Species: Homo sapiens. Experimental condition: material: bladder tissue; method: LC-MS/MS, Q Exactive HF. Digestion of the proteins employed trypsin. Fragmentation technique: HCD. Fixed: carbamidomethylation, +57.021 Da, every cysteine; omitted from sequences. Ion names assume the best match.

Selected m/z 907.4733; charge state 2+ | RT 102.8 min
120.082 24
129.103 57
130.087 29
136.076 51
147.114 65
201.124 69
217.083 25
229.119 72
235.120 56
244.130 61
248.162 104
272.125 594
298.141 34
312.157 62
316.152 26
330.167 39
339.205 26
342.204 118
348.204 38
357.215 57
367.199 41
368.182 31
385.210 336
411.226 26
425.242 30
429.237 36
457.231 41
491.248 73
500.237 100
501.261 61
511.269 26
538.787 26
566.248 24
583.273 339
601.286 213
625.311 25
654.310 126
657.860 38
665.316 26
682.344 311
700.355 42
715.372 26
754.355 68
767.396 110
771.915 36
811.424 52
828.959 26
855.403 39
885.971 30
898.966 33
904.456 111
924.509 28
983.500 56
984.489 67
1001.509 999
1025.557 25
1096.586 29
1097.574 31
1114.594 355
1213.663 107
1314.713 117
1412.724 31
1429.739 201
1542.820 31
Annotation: 147.114 y1 +K | 248.162 y2 +T | 491.248 y4 +NE | 654.310 y5 +Y | 767.396 y6 +L | 904.456 y7 +H | 1001.509 y8 +P | 501.261 y8++ | 1114.594 y9 +L | 1213.663 y10 +V | 1314.713 y11 +T | 657.860 y11++ | 1429.739 y12 +D | 715.372 y12++ | 1542.820 y13 +L | 771.915 y13++ | 272.125 b2 +[Carbamyl]-DL | 385.210 b3 +L | 500.237 b4 +D | 601.286 b5 +T | 700.355 b6 +V | 129.103 y1-H2O | 130.087 y1-NH3 | 983.500 y8-H2O | 984.489 y8-NH3 | 1096.586 y9-H2O | 1097.574 y9-NH3 | 1412.724 y12-NH3 | 367.199 b3-H2O | 583.273 b5-H2O | 682.344 b6-H2O | 244.130 a2 | 357.215 a3 | 898.966 parent-NH3++ | 201.124 int TV | 217.083 int DT | 229.119 int LD | 235.120 int PH | 298.141 int DTV-H2O | 312.157 int LDT-H2O | 316.152 int DTV | 330.167 int LDT | 342.204 int LLD | 348.204 int LPH | 429.237 int LDTV | 511.269 int PHLY | 625.311 int PHLYN | 754.355 int PHLYNE | 136.076 imm Y
Ranking:
#1 [Carbamyl]-DLLDTVLPHLYNETK	99%
Molecular formula: C81H128N20O27; Calculated mass: 1812.9258 Da; Error: +3.5 ppm; Intensity explained: 93%; Bonds covered: 12 of 14; From protein: Cullin-associated NEDD8-dissociated protein 1 (CAND1, Q86VP6); Protein positions: 1043-1057; Organism: Homo sapiens; Measured neutral mass: 1812.932 Da